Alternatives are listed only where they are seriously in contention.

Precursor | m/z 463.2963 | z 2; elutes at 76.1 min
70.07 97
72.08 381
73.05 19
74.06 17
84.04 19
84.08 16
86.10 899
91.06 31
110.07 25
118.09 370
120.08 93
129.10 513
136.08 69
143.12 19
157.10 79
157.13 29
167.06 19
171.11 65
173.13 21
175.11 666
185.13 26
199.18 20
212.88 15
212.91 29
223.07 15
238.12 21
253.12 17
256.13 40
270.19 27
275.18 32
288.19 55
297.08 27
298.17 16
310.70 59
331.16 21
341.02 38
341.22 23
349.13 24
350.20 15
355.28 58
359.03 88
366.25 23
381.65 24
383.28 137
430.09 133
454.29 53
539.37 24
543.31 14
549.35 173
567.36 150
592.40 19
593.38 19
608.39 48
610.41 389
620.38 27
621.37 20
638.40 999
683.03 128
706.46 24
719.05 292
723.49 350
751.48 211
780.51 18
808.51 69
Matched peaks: 118.09 (y1) | 175.11 (y2) | 288.19 (y3) | 543.31 (y6) | 270.19 (b2) | 383.28 (b3) | 567.36 (b5) | 638.40 (b6) | 751.48 (b7) | 808.51 (b8) | 157.10 (y2-18) | 341.22 (y4-18) | 366.25 (b3-17) | 549.35 (b5-18) | 275.18 (b5-18^2+) | 620.38 (b6-18) | 621.37 (b6-17) | 310.70 (b6-18^2+) | 355.28 (a3) | 539.37 (a5) | 610.41 (a6) | 723.49 (a7) | 454.29 (parent-18^2+) | 143.12 (LG-28 internal) | 157.13 (AL-28 internal) | 171.11 (LG internal) | 185.13 (AL internal) | 238.12 (PSA-18 internal) | 256.13 (PSA internal) | 298.17 (LPS internal) | 70.07 (Imm-P) | 72.08 (Imm-V) | 86.10 (Imm-L/I)
Peptide candidates:
1. RLLPSALGV [high]
Explained intensity: 75%
Bond coverage: 6 of 8
Protein match: Chromodomain-helicase-DNA-binding protein 3 (CHD3, Q12873)
Location: 39-47
Measured neutral mass: 924.578 Da

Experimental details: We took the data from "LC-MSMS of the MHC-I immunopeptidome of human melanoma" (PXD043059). The sample under study is from Homo sapiens. Note that the peptides were measured with no protease digestion. The spectra were recorded on orbitrap.